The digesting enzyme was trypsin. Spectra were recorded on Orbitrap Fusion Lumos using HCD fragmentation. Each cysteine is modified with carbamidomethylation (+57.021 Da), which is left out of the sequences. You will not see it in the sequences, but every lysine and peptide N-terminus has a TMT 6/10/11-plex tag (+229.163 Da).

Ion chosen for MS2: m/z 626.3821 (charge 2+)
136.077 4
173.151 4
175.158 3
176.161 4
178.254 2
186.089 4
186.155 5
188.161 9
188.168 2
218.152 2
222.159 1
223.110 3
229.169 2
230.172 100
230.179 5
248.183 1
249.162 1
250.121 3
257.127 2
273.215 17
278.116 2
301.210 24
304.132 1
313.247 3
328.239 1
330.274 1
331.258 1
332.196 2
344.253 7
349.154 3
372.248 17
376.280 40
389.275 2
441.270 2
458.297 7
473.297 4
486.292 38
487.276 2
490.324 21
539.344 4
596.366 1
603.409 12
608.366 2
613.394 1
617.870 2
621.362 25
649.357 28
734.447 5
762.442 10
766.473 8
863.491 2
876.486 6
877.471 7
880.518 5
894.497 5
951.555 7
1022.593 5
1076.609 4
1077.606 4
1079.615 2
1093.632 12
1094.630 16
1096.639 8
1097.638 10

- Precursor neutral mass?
  (m/z − 1.00728) × 2 = 1250.750 Da.

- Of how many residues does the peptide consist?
  Length: 7 residues.

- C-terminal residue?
  Lysine (K)

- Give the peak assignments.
  376.280: y1 +K; 490.324: y2 +N; 603.409: y3 +I; 766.473: y4 +Y; 880.518: y5 +N; 951.555: y6 +A; 301.210: b1 +A; 372.248: b2 +A; 486.292: b3 +N; 649.357: b4 +Y; 762.442: b5 +I; 876.486: b6 +N; 473.297: y2-NH3; 863.491: y5-NH3; 273.215: a1; 344.253: a2; 458.297: a3; 621.362: a4; 734.447: a5; 617.870: prec-NH3^2; 186.089: int. AN; 250.121: int. NY-CO; 278.116: int. NY; 349.154: int. ANY; 136.077: imm(Y); 230.172: cleaved tag

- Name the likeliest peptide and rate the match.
  AANYINK - 99%